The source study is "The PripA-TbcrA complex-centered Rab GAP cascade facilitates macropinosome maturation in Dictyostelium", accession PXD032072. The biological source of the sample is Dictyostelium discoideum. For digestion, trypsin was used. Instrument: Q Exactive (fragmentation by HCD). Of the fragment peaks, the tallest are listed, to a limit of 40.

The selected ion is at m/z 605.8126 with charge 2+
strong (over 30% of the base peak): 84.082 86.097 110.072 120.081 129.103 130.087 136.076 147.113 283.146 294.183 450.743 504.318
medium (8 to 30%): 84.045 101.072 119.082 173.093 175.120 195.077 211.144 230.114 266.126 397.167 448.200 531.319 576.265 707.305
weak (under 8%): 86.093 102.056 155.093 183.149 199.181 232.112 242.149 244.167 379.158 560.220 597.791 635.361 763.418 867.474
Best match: FYHQMPLFK
Certainty: almost certain, 99%
Monoisotopic mass: 1209.6005 Da
Mass error: +8.4 ppm
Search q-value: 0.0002
From protein: RRM domain-containing protein (DDB_G0275365, Q553T2)
Organism: Dictyostelium discoideum
Order not shown by the fragments: F1-Y2, P6-L7
Peaks accounted for: 84.05 -> imm Q-NH3; 84.08 -> imm K-NH3; 86.10 -> imm L/I; 101.07 -> imm Q; 110.07 -> imm H; 120.08 -> imm F; 129.10 -> y1-H2O; 130.09 -> y1-NH3; 136.08 -> imm Y; 147.11 -> y1; 183.15 -> int(PL-CO); 211.14 -> int(PL); 266.13 -> int(HQ); 283.15 -> a2; 294.18 -> y2; 397.17 -> int(HQM); 448.20 -> b3; 450.74 -> y7++; 504.32 -> y4; 576.27 -> b4; 635.36 -> y5; 707.31 -> b5; 763.42 -> y6